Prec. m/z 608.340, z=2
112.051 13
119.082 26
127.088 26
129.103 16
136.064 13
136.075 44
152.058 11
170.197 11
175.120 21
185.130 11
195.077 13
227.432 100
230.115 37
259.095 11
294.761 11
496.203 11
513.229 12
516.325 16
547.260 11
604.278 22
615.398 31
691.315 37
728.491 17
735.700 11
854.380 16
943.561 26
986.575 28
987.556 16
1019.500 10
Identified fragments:
175.120,y1+ +R
516.325,y4+ +AK[Carbamyl]V
615.398,y5+ +V
728.491,y6+ +I
986.575,y8+ +EE
230.115,b2+ +TQ
Best match: TQEEIVAK[Carbamyl]VR 85%; anything else 15%
Chemical formula: C51H90N16O18
Share of listed intensity explained: 24%
Bond coverage: 5 of 9
Protein: Protein disulfide-isomerase A4 (PDIA4, P13667)
Residues: 156-165
Species: Homo sapiens

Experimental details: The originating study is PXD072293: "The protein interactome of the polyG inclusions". The material is from Homo sapiens. The study identifies proteins associated with polyG intranuclear inclusions, relevant to neuronal intranuclear inclusion disease. HEK293T cells expressing nuclear-localized polyG–EGFP were lysed and the inclusions were purified by differential centrifugation and high-salt and sarcosyl washes, then analysed by proteomics. Recorded for this sample: strain: HEK293T; material: cells; genotype: nuclear polyG-EGFP overexpression; treatment: transfection with polyG-EGFP plasmid; time: 48 hours post transfection; extract: purified sarcosyl-insoluble inclusion fraction. The peptides come from proteins digested with trypsin. The measurements used timsTOF Pro as the mass spectrometer and HCD for fragmentation.